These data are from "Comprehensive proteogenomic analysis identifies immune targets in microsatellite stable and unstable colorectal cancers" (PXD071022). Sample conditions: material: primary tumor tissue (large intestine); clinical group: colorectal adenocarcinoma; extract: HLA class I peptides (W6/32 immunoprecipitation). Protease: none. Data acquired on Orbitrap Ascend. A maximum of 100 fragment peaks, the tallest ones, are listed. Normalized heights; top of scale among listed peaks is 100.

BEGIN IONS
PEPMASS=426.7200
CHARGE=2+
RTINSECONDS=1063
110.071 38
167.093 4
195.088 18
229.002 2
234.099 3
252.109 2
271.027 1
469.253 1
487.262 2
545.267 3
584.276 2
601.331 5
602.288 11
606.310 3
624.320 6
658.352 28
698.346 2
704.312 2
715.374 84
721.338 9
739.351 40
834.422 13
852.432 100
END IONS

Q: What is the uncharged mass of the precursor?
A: Using (m/z − 1.00728) × 2, the mass is 851.425 Da.

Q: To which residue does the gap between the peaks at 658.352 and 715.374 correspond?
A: With a residue mass of 57.021, glycine (G) matches the gap of 57.022.

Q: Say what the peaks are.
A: y5+ (601.331); y6+ (658.352); y7+ (715.374); b2+ (195.088); b3+ (252.109); b6+ (606.310); b7+ (721.338); y7-NH3+ (698.346); b3-H2O+ (234.099); b7-NH3+ (704.312); a2+ (167.093); precursor+ (852.432); H immonium (110.071)

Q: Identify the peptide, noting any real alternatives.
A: HGGPTRDL
Estimated probability: 99%
Other contenders: none in contention

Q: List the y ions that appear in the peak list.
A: y5, y6 and y7.

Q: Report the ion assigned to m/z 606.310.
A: Peak m/z 606.310 -> b6+: the first 6 residues (HGGPTR), charge 1+.

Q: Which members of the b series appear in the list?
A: b2, b3, b6 and b7.

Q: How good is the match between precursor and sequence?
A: Theoretical m/z = 426.7198, thus error = +0.6 ppm.